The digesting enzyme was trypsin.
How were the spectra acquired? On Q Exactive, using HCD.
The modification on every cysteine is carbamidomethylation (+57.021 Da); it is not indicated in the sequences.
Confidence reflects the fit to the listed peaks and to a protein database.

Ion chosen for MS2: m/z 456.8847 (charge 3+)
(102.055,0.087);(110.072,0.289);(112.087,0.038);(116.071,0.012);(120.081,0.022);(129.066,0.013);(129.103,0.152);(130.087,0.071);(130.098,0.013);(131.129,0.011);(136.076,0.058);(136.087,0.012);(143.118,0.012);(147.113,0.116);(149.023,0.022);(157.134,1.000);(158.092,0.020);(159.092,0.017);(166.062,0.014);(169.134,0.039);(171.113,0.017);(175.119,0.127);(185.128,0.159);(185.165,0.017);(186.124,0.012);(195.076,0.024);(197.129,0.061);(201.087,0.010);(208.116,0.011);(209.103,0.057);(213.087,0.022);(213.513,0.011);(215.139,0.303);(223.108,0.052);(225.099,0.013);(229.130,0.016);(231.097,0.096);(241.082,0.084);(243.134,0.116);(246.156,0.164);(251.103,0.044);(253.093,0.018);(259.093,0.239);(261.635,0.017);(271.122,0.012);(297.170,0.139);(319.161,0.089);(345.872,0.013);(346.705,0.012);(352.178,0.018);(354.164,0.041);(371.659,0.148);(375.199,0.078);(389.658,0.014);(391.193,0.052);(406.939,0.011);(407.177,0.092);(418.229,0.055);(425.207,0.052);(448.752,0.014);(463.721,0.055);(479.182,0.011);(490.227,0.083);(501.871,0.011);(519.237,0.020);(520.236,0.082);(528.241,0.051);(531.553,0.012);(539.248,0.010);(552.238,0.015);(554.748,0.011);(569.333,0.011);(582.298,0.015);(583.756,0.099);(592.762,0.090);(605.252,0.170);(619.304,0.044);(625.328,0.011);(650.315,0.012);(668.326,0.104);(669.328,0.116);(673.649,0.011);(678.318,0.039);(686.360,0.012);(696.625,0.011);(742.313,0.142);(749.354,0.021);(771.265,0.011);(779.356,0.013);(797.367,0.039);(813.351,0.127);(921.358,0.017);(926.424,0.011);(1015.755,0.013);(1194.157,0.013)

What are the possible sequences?
AIEEIAHDDEAR
Match confidence: 0.99

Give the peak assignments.
175.119 = y1; 246.156 = y2; 375.199 = y3; 490.227 = y4; 605.252 = y5; 742.313 = y6; 371.659 = y6++; 813.351 = y7; 407.177 = y7++; 926.424 = y8; 463.721 = y8++; 528.241 = y9++; 592.762 = y10++; 185.128 = b2; 158.092 = y1-NH3; 229.130 = y2-NH3; 519.237 = y9-H2O++; 583.756 = y10-H2O++; 425.207 = b4-H2O; 157.134 = a2; 201.087 = EA internal; 209.103 = AH internal; 215.139 = IE-CO internal; 225.099 = HD-CO internal; 231.097 = EE-CO internal; 241.082 = EE-H2O internal; 243.134 = IE internal; 253.093 = HD internal; 259.093 = EE internal; 102.055 = imm(E); 110.072 = imm(H); 112.087 = imm(R-NH3)

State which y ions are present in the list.
y1, y2, y3, y4, y5, y6, y7, y8, y9 and y10.